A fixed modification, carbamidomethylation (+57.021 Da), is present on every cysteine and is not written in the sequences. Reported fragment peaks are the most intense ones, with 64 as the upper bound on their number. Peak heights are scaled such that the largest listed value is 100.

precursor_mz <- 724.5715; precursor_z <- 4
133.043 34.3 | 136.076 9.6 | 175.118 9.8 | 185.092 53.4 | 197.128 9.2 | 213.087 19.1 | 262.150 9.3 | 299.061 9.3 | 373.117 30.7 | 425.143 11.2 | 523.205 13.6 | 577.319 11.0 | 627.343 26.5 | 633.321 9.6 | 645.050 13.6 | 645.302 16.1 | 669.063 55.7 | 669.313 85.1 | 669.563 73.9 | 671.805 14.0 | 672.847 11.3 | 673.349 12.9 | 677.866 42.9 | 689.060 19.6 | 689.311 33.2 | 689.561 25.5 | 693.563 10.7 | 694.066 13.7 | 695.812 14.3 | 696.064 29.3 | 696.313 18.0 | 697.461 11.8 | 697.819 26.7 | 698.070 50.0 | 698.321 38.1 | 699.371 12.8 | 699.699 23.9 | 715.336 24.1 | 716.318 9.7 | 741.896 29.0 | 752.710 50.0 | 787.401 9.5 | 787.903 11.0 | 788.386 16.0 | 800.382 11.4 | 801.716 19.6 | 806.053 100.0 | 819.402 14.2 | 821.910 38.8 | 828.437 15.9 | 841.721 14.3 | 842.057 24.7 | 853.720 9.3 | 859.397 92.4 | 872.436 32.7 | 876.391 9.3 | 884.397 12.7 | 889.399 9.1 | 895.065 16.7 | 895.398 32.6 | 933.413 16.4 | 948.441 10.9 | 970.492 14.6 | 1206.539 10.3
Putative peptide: no confident match

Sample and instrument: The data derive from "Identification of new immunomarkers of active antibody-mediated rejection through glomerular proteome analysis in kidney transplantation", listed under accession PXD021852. Sample: Homo sapiens. Conditions of this sample: material: laser-microdissected glomeruli from FFPE kidney allograft biopsy. Protease: trypsin. These spectra were measured on Orbitrap Fusion Lumos.